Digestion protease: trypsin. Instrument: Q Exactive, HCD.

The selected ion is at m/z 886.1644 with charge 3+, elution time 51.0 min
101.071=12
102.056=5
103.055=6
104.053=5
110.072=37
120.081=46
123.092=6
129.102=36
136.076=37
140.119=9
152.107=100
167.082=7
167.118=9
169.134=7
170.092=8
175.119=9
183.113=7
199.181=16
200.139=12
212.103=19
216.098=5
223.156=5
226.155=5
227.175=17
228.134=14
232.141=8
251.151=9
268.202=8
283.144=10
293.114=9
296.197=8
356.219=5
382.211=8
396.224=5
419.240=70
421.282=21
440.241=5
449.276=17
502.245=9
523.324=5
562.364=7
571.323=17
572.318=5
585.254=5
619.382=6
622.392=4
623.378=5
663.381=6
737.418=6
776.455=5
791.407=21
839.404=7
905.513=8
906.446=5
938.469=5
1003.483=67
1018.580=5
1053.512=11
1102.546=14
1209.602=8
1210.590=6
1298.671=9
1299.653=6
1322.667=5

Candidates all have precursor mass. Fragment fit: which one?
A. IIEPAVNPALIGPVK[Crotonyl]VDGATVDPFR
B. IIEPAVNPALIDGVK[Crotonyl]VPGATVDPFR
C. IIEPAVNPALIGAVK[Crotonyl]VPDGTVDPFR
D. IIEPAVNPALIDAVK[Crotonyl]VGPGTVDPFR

Answer: C
The b and y ion matches total 8 for A, 8 for B, 13 for C and 9 for D.

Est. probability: 99%
Matched peaks: 102.06: imm(E) | 120.08: imm(F) | 175.12: y1 | 199.18: a2 | 227.18: b2 | 228.13: internal GAV | 356.22: b3 | 382.21: internal PAVN | 396.22: internal NPAL | 419.24: y3 | 502.25: y9^2+ | 523.32: internal PALIGA | 585.25: internal PDGTVD | 623.38: b6 | 737.42: b7 | 791.41: y7 | 905.51: b9 | 1003.48: y9 | 1018.58: b10 | 1102.55: y10 | 1298.67: y11